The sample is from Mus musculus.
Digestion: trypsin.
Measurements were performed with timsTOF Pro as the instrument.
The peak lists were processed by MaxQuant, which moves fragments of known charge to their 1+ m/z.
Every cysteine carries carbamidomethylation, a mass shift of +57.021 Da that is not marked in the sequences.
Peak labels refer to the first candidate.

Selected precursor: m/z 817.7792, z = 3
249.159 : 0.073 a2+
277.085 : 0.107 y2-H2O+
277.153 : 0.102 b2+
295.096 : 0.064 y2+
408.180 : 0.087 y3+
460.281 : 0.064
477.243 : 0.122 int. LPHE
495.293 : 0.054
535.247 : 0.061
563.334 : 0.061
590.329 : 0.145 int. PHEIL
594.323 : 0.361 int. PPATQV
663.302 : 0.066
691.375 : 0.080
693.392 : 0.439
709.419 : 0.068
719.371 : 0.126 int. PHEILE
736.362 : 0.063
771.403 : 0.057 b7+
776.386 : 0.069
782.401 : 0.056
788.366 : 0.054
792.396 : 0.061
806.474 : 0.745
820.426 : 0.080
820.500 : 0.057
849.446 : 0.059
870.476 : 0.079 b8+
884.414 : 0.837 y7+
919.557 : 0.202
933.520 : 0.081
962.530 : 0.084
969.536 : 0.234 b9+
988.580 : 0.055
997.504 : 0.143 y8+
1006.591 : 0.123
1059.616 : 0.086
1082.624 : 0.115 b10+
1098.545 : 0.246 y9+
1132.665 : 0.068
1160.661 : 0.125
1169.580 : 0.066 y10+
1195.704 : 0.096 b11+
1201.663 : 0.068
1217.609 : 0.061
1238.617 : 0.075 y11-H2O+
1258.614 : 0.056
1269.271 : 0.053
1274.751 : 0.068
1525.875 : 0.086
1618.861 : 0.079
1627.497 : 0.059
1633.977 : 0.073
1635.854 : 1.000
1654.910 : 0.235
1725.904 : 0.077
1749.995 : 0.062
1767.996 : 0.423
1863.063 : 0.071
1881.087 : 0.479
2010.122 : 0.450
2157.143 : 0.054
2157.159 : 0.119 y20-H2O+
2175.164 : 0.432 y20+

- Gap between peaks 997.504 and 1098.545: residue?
  The two peaks differ by 101.041; this matches threonine (T), residue mass 101.048.

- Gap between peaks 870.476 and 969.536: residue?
  They sit 99.060 apart, and that matches valine (V) (residue mass 99.068).

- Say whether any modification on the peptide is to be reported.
  Yes, oxidation on M22.

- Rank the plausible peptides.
  - YLPPATQVVLISATLPHEILEM[Oxidation], confident

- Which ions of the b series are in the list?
  b2, b7, b8, b9, b10 and b11.

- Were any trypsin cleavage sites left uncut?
  None present.